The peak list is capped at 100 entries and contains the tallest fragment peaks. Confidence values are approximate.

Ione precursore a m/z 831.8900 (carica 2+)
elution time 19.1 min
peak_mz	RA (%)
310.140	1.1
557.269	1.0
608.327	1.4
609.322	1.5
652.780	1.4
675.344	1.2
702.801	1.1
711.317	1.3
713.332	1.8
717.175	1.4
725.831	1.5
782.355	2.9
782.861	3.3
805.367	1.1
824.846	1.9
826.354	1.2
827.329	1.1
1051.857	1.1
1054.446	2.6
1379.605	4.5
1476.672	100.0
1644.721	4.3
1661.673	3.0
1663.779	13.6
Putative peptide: VSPPDIDIDFC(cam)QTR
How sure: 90%
PTMs: carbamidomethylation on C11 | Elemental formula: C71H111N19O25S | Calculated mass: 1661.7719 Da | Mass error: -3.9 ppm | Matched intensity: 76% | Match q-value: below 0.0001 | Species: Akkermansia muciniphila
Assigned peaks: 310.140 -> internal PPD; 609.322 -> b6; 711.317 -> y5; 782.355 -> y13^2; 782.861 -> y13^2+i; 826.354 -> y6; 1054.446 -> y8; 1379.605 -> y11; 1476.672 -> y12

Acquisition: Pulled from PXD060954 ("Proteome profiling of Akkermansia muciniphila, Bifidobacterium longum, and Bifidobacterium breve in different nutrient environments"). The specimen is from Akkermansia muciniphila ATCC BAA-835. Sample details: strain: ATCC BAA-835; treatment: monoculture; medium: BHI base medium; material: cell pellet; time: 24 h. Digestion of the proteins employed trypsin. Which instrument? timsTOF Pro.